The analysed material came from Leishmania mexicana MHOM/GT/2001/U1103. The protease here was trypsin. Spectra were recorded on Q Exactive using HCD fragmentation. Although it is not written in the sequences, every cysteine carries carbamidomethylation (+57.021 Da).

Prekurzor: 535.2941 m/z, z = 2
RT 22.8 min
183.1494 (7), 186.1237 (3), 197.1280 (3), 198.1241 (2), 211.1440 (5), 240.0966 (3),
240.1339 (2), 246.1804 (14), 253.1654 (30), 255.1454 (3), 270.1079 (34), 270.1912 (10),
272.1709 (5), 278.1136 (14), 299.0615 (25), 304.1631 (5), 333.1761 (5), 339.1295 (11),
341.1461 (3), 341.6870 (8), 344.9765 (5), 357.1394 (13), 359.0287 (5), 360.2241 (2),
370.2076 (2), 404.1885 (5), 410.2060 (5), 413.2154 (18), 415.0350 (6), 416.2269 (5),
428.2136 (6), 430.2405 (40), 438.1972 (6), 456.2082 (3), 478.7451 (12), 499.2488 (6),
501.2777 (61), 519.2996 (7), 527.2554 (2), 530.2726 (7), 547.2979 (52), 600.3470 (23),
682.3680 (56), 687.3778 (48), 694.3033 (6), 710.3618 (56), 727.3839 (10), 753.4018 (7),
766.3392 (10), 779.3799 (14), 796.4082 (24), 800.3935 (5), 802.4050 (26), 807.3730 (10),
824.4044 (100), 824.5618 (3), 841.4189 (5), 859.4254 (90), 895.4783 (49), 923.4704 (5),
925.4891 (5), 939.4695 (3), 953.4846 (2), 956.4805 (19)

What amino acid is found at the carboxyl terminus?
The residue is lysine (K).

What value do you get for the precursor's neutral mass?
Using (m/z − 1.00728) × 2, the mass is 1068.574 Da.

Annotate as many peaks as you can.
y_2 at 246.1804, b_2-NH3 at 253.1654, b_2 at 270.1912, y_3 at 360.2241, b_6-NH3^2 at 404.1885, b_3-NH3 at 416.2269, y_7^2 at 478.7451, a_4 at 519.2996, b_4-NH3 at 530.2726, b_4 at 547.2979, a_5 at 682.3680, b_5 at 710.3618, a_6 at 796.4082, y_6 at 800.3935, b_6-NH3 at 807.3730, b_6 at 824.4044, a_7 at 895.4783, b_7 at 923.4704, y_7-NH3 at 939.4695, y_7 at 956.4805

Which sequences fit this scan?
* IRYNYNVK: almost certain, 99%